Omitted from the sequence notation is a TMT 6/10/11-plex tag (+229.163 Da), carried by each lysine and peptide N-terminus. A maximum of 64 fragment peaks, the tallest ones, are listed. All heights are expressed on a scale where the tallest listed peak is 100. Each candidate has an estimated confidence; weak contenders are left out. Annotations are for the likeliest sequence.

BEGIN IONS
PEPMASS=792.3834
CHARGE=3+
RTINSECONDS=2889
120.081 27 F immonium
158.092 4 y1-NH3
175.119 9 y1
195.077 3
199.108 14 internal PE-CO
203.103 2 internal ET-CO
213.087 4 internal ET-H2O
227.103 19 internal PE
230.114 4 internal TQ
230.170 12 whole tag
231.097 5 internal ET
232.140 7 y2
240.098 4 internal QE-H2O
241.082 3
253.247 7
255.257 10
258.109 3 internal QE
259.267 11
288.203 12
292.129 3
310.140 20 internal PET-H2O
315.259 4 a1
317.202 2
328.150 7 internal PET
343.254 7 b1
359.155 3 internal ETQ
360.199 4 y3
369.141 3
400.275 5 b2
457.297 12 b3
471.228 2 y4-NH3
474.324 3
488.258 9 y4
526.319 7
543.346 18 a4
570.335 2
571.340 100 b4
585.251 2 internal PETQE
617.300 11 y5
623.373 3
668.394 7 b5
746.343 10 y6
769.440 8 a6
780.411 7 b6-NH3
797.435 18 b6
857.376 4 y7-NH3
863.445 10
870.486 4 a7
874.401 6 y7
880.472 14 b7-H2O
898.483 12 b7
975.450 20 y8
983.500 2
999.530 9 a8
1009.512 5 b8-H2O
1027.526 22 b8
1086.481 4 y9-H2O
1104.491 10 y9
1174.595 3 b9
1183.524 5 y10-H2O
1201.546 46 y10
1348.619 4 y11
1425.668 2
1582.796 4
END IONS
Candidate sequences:
- LGGNPETEFPETQEEQQGR (0.99)
PTMs: only the fixed ones
Precursor mass error: +1.8 ppm
Bonds covered: 18 of 18
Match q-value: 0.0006
Cleavage: one end was not made by the enzyme
Residues the ladder does not order: none

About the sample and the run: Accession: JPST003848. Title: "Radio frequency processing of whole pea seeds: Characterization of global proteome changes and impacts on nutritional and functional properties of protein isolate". Taxon: Lathyrus oleraceus subsp. oleraceus. Experimental condition: material: seed protein isolate. The protease used was trypsin. Source instrument: Q Exactive.